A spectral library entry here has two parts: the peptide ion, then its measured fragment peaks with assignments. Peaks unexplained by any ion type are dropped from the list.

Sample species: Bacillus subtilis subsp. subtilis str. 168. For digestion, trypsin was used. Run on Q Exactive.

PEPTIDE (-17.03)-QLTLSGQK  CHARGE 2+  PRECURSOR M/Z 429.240
101.071 (19) = Q immonium;
129.103 (48) = y(1)-H2O;
130.086 (30) = y(1)-NH3;
147.113 (56) = y(1);
197.129 (57) = a(2);
275.173 (17) = y(2);
326.171 (17) = b(3);
332.195 (26) = y(3);
419.225 (100) = y(4);
532.309 (16) = y(5);
633.359 (19) = y(6)
Certainty: 99%

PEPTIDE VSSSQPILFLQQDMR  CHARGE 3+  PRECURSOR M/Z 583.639
101.071 (16) = Q immonium;
104.053 (7) = M immonium;
120.081 (100) = F immonium;
159.112 (11) = a(2);
175.071 (14) = internal SS;
175.119 (25) = y(1);
183.150 (49) = internal PI-CO;
187.108 (14) = b(2);
211.143 (16) = internal PI;
233.165 (18) = internal LF-CO;
257.122 (8) = internal QQ;
261.159 (9) = internal LF;
306.160 (52) = y(2);
324.226 (10) = internal PIL;
421.184 (9) = y(3);
489.228 (10) = b(5);
549.241 (13) = y(4);
677.302 (34) = y(5);
790.384 (18) = y(6);
937.454 (50) = y(7);
1050.543 (45) = y(8)
Certainty: 99%